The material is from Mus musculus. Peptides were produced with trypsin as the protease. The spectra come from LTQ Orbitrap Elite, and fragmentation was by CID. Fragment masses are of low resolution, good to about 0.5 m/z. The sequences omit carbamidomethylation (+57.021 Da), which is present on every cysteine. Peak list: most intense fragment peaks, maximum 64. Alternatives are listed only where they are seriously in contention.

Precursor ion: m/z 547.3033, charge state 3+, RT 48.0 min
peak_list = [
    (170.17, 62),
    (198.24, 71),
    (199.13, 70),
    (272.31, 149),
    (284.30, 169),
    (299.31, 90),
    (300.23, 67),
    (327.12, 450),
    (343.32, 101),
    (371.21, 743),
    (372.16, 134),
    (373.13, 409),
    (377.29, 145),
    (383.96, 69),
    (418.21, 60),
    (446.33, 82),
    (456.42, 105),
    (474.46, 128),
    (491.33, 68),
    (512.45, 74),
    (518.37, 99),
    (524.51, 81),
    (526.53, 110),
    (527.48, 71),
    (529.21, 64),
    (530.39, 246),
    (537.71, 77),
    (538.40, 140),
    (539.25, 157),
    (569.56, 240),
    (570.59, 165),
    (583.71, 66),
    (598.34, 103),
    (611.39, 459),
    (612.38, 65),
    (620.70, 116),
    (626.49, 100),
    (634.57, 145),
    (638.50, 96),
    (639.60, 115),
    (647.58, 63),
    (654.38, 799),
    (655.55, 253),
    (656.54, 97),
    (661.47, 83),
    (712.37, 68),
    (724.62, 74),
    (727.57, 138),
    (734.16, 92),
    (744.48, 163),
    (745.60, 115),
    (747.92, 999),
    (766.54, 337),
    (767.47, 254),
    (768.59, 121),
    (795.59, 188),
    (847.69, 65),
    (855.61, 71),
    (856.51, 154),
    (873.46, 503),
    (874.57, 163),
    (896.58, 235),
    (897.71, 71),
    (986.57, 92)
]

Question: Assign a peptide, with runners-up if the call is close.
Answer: RTIPWLENRTPEK (confidence 0.99)

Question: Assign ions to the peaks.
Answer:
b5: 654.38
b3: 371.21
y7: 873.46
y3: 373.13
b5 M+1: 655.55
b7: 896.58
y7 M+1: 874.57
y6: 744.48
b10²⁺: 634.57
b3 M+1: 372.16
a3: 343.32
y8: 986.57
b7 M+1: 897.71
b9²⁺: 583.71

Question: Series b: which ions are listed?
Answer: b3, b5, b7, b9 and b10.

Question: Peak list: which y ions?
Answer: y3, y6, y7 and y8.

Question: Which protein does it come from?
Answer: Alpha-actinin-2 (Actn2, Q9JI91), residues 299 to 311.

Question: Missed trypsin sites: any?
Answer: 2 missed: after R1 and R9.